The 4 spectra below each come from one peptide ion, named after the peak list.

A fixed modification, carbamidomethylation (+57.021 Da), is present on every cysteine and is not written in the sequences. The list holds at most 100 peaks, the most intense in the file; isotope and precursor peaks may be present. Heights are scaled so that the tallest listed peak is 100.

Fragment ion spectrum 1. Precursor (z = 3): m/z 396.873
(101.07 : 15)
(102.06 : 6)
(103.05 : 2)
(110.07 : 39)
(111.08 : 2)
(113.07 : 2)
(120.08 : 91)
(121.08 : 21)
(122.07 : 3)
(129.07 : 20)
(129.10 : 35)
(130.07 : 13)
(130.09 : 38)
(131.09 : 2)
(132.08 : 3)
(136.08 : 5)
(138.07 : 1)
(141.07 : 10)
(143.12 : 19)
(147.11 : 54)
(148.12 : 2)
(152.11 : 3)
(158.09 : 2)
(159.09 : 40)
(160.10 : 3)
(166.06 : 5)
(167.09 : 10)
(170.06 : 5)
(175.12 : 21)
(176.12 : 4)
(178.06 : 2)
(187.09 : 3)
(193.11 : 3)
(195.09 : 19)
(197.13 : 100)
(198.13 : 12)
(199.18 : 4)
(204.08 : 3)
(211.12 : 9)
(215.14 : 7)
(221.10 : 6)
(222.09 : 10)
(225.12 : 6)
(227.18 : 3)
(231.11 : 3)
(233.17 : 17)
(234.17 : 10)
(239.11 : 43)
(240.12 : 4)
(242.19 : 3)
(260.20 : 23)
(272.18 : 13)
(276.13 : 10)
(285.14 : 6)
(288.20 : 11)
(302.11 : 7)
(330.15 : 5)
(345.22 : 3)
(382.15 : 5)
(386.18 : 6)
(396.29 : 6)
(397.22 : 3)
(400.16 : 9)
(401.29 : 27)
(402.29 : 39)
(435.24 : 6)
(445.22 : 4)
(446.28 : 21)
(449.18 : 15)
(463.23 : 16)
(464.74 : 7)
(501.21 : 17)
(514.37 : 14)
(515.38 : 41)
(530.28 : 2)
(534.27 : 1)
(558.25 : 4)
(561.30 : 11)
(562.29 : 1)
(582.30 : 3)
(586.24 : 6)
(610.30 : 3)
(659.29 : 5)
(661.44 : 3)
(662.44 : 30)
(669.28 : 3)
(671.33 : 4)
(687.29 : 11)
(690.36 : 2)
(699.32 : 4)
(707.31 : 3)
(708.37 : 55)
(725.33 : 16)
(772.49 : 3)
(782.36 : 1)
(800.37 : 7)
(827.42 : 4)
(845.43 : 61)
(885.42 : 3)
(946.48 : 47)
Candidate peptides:
1. ELTHFDWLK, probability 99%
Assignments: a1 at 102.06, immonium H at 110.07, immonium H isotope at 111.08, immonium F at 120.08, immonium F isotope at 121.08, y1-H2O at 129.10, y1-NH3 at 130.09, y1-NH3 isotope at 131.09, y1 at 147.11, y1 isotope at 148.12, immonium W at 159.09, immonium W isotope at 160.10, int(TH-CO) at 211.12, a2 at 215.14, int(TH-H2O) at 221.10, b2-H2O at 225.12, int(TH) at 239.11, int(TH) isotope at 240.12, y2-H2O at 242.19, y2 at 260.20, int(HF) at 285.14, int(DW) at 302.11, int(THF) at 386.18, int(HFD) at 400.16, y3 at 446.28, int(FDW) at 449.18, b4-H2O at 463.23, y7-H2O(2+) at 464.74, int(THFD) at 501.21, y8(2+) at 530.28, y4 at 561.30, int(HFDW) at 586.24, b5-H2O at 610.30, y5-H2O at 690.36, y5 at 708.37, b6-H2O at 725.33, y6-H2O at 827.42, y6 at 845.43, y7 at 946.48

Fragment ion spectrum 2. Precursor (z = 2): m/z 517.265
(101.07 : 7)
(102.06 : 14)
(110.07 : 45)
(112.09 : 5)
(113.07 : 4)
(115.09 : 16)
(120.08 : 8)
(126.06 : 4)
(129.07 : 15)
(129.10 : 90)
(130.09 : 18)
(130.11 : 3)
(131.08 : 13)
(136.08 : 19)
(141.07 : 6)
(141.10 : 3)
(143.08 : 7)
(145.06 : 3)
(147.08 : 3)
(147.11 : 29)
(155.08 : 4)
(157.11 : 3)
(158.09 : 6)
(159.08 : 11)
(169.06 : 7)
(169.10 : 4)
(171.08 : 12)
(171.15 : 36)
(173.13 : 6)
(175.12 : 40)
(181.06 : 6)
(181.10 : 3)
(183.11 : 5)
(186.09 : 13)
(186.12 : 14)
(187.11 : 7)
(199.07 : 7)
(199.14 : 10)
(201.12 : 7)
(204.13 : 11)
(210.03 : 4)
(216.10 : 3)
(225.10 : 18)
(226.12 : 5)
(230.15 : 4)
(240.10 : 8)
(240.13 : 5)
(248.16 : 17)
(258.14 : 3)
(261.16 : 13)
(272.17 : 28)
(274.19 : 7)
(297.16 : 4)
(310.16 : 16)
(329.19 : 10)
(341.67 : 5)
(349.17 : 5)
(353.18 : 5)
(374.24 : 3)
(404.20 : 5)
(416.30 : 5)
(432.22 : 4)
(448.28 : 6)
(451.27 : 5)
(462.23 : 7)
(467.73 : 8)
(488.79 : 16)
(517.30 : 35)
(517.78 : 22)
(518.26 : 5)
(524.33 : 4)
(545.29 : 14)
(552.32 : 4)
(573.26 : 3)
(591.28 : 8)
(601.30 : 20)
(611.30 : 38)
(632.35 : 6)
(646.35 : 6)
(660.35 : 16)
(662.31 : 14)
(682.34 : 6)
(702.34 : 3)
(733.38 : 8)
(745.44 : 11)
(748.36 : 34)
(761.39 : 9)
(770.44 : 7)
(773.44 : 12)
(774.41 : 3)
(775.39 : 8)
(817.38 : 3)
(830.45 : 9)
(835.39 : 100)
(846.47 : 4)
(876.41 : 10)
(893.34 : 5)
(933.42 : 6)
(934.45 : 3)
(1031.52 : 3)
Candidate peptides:
1. VVSHCIYR, probability 99%
Assignments: immonium H at 110.07, immonium R-NH3 at 112.09, immonium Y at 136.08, y1-H2O at 157.11, y1-NH3 at 158.09, a2 at 171.15, y1 at 175.12, b2 at 199.14, y3 at 451.27, y7(2+) at 467.73, y4 at 611.30, y5 at 748.36, y6-H2O at 817.38, y6 at 835.39, y7 at 934.45

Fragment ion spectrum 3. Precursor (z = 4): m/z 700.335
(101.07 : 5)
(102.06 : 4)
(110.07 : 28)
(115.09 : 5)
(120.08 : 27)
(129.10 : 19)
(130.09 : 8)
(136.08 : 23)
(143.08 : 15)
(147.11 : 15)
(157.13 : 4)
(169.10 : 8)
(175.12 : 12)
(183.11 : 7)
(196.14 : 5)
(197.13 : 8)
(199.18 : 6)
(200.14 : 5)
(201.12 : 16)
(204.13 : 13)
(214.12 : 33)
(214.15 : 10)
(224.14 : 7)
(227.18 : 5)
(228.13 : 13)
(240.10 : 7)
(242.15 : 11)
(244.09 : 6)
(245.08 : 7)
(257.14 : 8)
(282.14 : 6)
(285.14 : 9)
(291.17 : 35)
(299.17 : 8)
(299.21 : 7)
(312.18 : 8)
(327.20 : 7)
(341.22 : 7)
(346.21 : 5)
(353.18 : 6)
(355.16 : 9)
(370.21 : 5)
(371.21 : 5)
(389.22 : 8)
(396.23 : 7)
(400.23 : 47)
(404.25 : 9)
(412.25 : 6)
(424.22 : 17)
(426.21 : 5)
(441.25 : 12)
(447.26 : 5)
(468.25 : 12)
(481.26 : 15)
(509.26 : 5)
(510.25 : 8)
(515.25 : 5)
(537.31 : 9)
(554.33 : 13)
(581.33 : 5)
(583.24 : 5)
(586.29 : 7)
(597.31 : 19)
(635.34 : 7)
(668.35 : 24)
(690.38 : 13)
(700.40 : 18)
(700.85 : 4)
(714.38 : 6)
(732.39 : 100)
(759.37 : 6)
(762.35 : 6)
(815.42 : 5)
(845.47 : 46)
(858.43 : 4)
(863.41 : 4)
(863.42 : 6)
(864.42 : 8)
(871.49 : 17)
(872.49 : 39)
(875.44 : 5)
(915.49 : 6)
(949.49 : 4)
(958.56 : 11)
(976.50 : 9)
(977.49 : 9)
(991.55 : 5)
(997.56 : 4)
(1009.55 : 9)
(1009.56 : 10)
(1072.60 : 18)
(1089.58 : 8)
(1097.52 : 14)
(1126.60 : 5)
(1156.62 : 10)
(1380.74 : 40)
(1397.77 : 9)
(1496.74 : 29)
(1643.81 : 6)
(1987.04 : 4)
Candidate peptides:
1. EVAAGHTNIM[+15.9949]DFPSADEIRVNDPAGR, probability 90%
Assignments: a1 at 102.06, immonium H at 110.07, immonium F at 120.08, y1 at 175.12, a2 at 201.12, b3-H2O at 282.14, b4-H2O at 353.18, y4 at 400.23, b8-H2O at 762.35, b9-H2O at 875.44, y9 at 997.56, y10 at 1126.60, y14 at 1496.74, y15 at 1643.81

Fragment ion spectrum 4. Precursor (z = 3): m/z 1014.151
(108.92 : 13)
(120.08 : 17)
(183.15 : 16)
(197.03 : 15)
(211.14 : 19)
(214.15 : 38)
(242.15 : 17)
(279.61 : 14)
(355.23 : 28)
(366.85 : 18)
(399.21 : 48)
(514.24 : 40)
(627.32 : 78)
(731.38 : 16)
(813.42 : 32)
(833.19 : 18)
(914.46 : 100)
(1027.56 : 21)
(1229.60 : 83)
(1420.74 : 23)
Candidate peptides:
1. QLLCGNTSM[+15.9949]IFTNSEVSDITSVLDSHR, probability 90%
Assignments: immonium F at 120.08, a2 at 214.15, b2 at 242.15, b3 at 355.23, y3 at 399.21, y4 at 514.24, y5 at 627.32, y7 at 813.42, y8 at 914.46, y9 at 1027.56, y11 at 1229.60

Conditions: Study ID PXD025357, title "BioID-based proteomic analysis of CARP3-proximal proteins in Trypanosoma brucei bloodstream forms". Species sampled: Trypanosoma brucei. Digestion enzyme: trypsin. MS instrument: Q Exactive. Fragment m/z values are singly charged equivalents where a charge could be assigned, and as recorded otherwise.